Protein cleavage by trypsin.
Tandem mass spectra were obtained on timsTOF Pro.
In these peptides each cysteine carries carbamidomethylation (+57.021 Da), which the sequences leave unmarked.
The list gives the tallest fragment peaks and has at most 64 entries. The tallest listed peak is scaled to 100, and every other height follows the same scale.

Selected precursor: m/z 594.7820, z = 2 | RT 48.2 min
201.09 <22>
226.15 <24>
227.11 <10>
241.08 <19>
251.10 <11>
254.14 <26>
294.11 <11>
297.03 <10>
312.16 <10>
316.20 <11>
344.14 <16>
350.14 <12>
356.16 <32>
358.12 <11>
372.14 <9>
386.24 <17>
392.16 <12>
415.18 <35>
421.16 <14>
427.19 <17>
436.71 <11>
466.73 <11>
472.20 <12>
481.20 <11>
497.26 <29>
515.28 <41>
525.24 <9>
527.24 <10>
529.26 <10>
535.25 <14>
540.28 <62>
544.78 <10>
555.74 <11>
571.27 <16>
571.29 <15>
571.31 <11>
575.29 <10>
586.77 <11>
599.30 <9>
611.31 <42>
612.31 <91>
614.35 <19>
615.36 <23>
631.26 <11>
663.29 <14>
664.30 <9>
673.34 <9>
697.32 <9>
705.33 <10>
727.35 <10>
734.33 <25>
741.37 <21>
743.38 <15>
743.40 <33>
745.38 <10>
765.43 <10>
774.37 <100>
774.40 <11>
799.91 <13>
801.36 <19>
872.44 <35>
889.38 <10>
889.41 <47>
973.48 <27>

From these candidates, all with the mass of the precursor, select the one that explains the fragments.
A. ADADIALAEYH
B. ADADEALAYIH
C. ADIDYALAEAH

C; ADIDYALAEAH. Looking at matched b and y ions, we get 1 for A, 0 for B and 8 for C.

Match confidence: firm, 99%
Peak annotations:
y7	774.37
y5	540.28
y8	889.41
y6	611.31
b4	415.18
y3	356.16
y4	427.19
int(DYA)	350.14
b6-H2O	631.26
y2	227.11